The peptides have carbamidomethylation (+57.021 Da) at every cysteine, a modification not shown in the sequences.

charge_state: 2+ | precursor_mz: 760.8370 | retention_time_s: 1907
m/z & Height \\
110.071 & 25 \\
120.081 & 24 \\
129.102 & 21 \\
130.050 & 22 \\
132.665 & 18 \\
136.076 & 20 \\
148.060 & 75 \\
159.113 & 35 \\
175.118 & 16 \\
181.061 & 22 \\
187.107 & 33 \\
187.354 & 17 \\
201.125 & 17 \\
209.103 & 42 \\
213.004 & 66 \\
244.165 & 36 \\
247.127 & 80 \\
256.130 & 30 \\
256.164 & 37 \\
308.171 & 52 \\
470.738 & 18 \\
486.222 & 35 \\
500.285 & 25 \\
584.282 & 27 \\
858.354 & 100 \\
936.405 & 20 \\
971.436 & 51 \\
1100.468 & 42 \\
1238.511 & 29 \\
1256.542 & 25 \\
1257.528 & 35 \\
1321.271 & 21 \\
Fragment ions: 858.354: b7; 247.127: y2; 148.060: y1; 308.171: b3; 971.436: b8; 209.103: b2; 486.222: b8²⁺; 159.113: int(SV-CO); 187.107: int(SV); 584.282: b5; 110.071: H immonium; 1256.542: b11-H2O; 120.081: F immonium; 130.050: y1-H2O
Match: AHVFECNLESSVE
Posterior probability: 99%
Modifications: only the fixed ones
Chemical formula: C64H97N17O24S
Calculated monoisotopic mass: 1519.6613 Da
Matched intensity: 56%
Order not shown by the fragments: A1-H2, F4-E5, C6-N7, E9-S11

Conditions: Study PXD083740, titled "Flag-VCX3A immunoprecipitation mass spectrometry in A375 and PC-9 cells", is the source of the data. The origin of the sample is Homo sapiens. Experimental condition: material: nuclear extract; genotype: doxycycline-inducible 3xFlag-VCX3A; extract: anti-Flag immunoprecipitate. Protease: trypsin. Spectra were recorded on Q Exactive HF using HCD fragmentation.